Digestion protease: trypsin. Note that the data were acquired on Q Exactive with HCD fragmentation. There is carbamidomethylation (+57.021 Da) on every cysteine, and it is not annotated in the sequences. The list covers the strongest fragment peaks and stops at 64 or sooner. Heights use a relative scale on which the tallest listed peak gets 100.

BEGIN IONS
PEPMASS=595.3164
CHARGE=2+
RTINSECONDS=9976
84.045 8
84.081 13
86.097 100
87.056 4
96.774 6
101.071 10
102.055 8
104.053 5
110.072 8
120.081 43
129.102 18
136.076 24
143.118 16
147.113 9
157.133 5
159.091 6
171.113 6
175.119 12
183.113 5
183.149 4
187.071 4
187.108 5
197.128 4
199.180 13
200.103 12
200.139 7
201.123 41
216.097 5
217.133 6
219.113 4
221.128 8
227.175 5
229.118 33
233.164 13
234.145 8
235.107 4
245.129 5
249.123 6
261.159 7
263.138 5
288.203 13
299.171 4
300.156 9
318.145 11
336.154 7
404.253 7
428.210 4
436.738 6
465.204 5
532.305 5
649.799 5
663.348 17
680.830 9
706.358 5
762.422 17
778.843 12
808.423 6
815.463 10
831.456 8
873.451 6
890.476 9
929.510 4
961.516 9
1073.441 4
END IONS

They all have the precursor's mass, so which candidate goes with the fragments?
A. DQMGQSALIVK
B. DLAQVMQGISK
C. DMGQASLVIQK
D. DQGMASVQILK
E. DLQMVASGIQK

The peptide is DLAQVMQGISK (B).

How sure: near certain
Matched peaks:
mz,ion
147.113,y1
234.145,y2
404.253,y4
532.305,y5
663.348,y6
762.422,y7
890.476,y8
961.516,y9
229.118,b2
300.156,b3
428.210,b4
129.102,y1-H2O
873.451,y8-NH3
436.738,y8-H2O 2+
201.123,a2
143.118,internal GI-CO
171.113,internal GI
200.103,internal AQ
299.171,internal AQV
84.045,imm. Q-NH3
84.081,imm. K-NH3
86.097,imm. L/I
101.071,imm. Q
104.053,imm. M